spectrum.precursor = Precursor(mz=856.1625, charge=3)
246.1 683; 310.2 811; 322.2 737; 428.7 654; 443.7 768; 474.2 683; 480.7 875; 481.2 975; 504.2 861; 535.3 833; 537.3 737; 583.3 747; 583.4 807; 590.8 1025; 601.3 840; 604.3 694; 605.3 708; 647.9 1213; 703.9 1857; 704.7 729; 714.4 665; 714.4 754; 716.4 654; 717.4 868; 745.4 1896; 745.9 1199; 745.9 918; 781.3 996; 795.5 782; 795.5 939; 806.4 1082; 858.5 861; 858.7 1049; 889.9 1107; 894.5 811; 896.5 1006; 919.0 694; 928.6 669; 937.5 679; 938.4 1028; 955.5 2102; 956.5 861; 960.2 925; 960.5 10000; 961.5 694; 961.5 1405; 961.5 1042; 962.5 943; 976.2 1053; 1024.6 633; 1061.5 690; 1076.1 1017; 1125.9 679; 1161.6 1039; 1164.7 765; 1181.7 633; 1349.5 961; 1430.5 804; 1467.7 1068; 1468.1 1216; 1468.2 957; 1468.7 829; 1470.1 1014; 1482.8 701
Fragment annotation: y4 474.2 | y8++ 480.7 | b6 583.4 | b13++ 590.8 | b14++ 647.9 | b15++ 703.9 | b7 714.4 | y6 716.4 | b16-H2O++ 745.4 | y15++ 806.4 | b10-H2O 937.5 | b10 955.5 | b10 13C 956.5 | y8 960.5 | y8 13C 961.5 | a11 1024.6 | y23-H2O++ 1161.6
Shortlist:
#1 LLGVLSMAAVPAGLITVPFIENVNK: 0.90
Precursor error: +2.0 ppm; Bond coverage: 9 of 24; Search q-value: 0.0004; Order not fixed by the main ion series: L1-S6, A8-V10, P11-G13, T16-V17, P18-F19, I20-E21, N22-K25

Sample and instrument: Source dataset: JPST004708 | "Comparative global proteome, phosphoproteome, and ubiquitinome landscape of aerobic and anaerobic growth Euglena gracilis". The sample analysed here came from Euglena gracilis. Sample conditions: strain: NIES-48; material: cells; treatment: aerobic; medium: nitrogen-free modified Cramer-Myers medium pH 3.5; extract: K-epsilon-GG ubiquitin remnant peptide enrichment; method: timsTOF HT, 60 min gradient, DDA. Digestion of the proteins employed trypsin. The fragment scans are low resolution (about ±0.5 m/z).